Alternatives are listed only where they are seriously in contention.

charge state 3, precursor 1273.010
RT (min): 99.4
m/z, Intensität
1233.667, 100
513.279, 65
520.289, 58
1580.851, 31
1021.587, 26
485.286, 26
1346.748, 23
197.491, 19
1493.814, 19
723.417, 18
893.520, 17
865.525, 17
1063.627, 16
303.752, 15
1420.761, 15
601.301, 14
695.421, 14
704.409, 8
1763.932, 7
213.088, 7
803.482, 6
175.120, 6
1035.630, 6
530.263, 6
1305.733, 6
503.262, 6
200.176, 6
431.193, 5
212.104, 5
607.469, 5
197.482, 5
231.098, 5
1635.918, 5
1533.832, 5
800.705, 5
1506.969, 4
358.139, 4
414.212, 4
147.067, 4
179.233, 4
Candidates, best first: {"REGAVPIGIGIGNADITEMQTISFIPDFAVAIPTFR": 0.99}
Modified residues: none; Share of listed intensity explained: 87%; Bond coverage: 18 of 35; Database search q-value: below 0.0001; Source protein: Collagen alpha-3(VI) chain (COL6A3, A0A5F5PTP6); Position in protein: 1263-1298; Species: Equus caballus; Neutral mass: 3816.008 Da
Identified fragments: 175.120 (y1), 520.289 (y4), 704.409 (y6), 803.482 (y7), 1021.587 (y9), 1233.667 (y11), 1346.748 (y12), 1493.814 (y13), 1580.851 (y14), 414.212 (b4), 513.279 (b5), 723.417 (b7), 893.520 (b9), 1063.627 (b11), 1305.733 (b14), 1420.761 (b15), 1533.832 (b16), 1763.932 (b18), 503.262 (y4-NH3), 485.286 (a5), 695.421 (a7), 865.525 (a9), 1035.630 (a11), 213.088 (internal-PD), 231.098 (internal-TE), 358.139 (internal-GNAD), 431.193 (internal-PDFA), 530.263 (internal-PDFAV), 601.301 (internal-PDFAVA)

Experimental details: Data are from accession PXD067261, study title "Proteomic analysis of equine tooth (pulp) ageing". The sample is from Equus caballus. Sample conditions: material: dental pulp of cheek tooth; extract: guanidine hydrochloride extract. Protease: trypsin. Spectrometer: Q Exactive HF.